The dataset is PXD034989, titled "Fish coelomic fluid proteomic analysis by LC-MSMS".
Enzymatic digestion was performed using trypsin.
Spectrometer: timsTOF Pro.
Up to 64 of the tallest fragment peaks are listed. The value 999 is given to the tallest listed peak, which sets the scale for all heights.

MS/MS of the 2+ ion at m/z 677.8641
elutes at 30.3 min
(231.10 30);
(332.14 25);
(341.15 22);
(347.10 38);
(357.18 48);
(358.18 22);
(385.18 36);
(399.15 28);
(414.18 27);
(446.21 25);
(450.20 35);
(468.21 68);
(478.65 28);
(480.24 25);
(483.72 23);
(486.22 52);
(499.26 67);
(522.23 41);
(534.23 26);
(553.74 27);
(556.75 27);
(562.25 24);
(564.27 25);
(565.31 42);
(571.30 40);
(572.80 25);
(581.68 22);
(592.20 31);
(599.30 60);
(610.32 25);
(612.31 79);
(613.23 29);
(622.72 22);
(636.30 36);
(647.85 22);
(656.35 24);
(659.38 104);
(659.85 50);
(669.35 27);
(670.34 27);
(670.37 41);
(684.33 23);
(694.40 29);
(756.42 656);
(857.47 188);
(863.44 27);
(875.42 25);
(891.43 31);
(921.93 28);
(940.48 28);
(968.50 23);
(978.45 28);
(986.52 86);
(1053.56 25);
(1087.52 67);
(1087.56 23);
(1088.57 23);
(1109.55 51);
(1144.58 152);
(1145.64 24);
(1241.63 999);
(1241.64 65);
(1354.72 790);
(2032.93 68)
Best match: IPGTETPPGTASVK - high, 99%
Precursor mass error: -0.3 ppm
Explained intensity: 48%
Cleavages seen: 8 of 13
Stretches of unproven order: P8-S12, V13-K14
Ions assigned:
659.38  y7
756.42  y8 +P
857.47  y9 +T
986.52  y10 +E
1087.56  y11 +T
1144.58  y12 +G
572.80  y12++
1241.64  y13 +P
599.30  b6
1109.55  b12
968.50  y10-H2O
612.31  y13-H2O++
480.24  b5-H2O
669.35  p-NH3++
1354.72  p
1088.57  y11 13C